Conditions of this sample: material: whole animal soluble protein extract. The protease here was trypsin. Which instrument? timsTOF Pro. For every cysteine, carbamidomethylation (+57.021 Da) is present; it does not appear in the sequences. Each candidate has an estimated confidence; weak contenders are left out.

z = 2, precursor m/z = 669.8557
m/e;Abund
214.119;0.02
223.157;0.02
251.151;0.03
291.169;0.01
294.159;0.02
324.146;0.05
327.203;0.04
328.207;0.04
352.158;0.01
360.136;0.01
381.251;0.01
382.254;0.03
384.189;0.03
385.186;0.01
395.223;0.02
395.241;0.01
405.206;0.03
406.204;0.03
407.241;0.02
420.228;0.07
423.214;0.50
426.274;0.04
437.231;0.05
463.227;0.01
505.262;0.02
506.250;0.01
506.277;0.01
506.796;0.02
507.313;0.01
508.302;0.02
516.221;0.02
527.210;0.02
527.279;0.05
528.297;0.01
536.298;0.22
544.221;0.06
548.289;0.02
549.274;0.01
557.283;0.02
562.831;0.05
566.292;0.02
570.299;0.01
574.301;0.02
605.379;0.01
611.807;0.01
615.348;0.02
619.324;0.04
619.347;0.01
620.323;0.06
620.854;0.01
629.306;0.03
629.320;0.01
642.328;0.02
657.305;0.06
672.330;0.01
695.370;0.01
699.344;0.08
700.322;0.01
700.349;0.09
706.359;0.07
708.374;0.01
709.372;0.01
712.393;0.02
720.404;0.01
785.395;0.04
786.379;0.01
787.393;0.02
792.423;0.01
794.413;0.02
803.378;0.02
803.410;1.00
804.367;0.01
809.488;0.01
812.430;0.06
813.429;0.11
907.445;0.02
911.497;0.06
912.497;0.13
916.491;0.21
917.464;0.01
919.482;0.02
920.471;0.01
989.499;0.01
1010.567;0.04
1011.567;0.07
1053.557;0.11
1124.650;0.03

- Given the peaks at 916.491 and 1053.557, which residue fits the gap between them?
  The spacing of 137.066 matches histidine (H), whose residue mass is 137.059.

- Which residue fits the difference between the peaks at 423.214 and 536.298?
  That is a gap of 113.084, so it matches leucine or isoleucine (L/I) (residue mass 113.084).

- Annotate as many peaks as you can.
  420.228: y_3 +CLK, 548.289: y_4 +Q, 619.324: y_5 +A, 706.359: y_6 +S, 803.410: y_7 +P, 916.491: y_8 +I, 1053.557: y_9 +H, 527.279: y_9^2+, 620.323: y_10^2+ +W, 423.214: b_3 +VWH, 536.298: b_4 +I, 919.482: b_8, 785.395: y_7-18, 786.379: y_7-17, 611.807: y_10-17^2+, 405.206: b_3-18, 615.348: b_5-18, 395.223: a_3, 508.302: a_4, 223.157: int(HI-28), 251.151: int(HI), 324.146: int(WH), 360.136: int(AQC), 384.189: int(PSAQ), 437.231: int(WHI), 544.221: int(PSAQC), 657.305: int(PSAQCL)

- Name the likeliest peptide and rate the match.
  1) VWHIPSAQCLK	very high

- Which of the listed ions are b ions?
  b3, b4 and b8.